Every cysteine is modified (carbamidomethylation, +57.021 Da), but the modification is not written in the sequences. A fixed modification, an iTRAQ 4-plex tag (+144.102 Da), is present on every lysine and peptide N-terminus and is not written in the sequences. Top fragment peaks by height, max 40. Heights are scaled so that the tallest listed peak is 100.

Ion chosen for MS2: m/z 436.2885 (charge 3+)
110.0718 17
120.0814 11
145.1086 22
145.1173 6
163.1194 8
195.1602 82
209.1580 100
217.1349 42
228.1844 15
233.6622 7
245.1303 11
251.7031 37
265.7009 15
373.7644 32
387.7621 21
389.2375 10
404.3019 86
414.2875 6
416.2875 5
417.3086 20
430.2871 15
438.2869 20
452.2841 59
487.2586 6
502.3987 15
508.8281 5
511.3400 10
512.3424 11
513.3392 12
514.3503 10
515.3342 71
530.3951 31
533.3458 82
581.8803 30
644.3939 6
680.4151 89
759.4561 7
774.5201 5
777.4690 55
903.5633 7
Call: KLPFEIK, probability 99%
PTMs: only the fixed ones
Chemical formula: C55[13C]9H107N12[15N]3O13
Calculated mass: 1305.8386 Da
Matched intensity: 69%
Bonds covered: 6 of 6
Protein match: Aspartate--tRNA ligase, mitochondrial (DARS2, Q6PI48)
Location: 154-160
Taxon: Homo sapiens
Observed mass: 1305.844 Da
Residues whose order the peaks leave open: none
Peak labels:
110.0718 17 unknown
120.0814 11 imm. F
145.1086 22 unknown
145.1173 6 unknown
163.1194 8 unknown
195.1602 82 unknown
209.1580 100 b1²⁺
217.1349 42 int(PF-CO)
228.1844 15 unknown
233.6622 7 unknown
245.1303 11 int(PF)
251.7031 37 unknown
265.7009 15 b2²⁺
373.7644 32 unknown
387.7621 21 b4²⁺
389.2375 10 y5²⁺
404.3019 86 y2
414.2875 6 unknown
416.2875 5 unknown
417.3086 20 b1
430.2871 15 parent-H2O³⁺
438.2869 20 unknown
452.2841 59 b5²⁺
487.2586 6 int(LPFE)
502.3987 15 a2
508.8281 5 b6²⁺
511.3400 10 unknown
512.3424 11 unknown
513.3392 12 unknown
514.3503 10 unknown
515.3342 71 y3-H2O
530.3951 31 b2
533.3458 82 y3
581.8803 30 unknown
644.3939 6 unknown
680.4151 89 y4
759.4561 7 y5-H2O
774.5201 5 b4
777.4690 55 y5
903.5633 7 b5

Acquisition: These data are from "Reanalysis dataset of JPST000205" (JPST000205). The biological source of the sample is Homo sapiens. The sample: strain: HCT116; material: cells; health: colorectal cancer; itraq mix: metastatic clone (116, 117) vs non-metastatic parent clone (114, 115). The enzyme used for digestion was trypsin. Source instrument: LTQ Orbitrap Velos.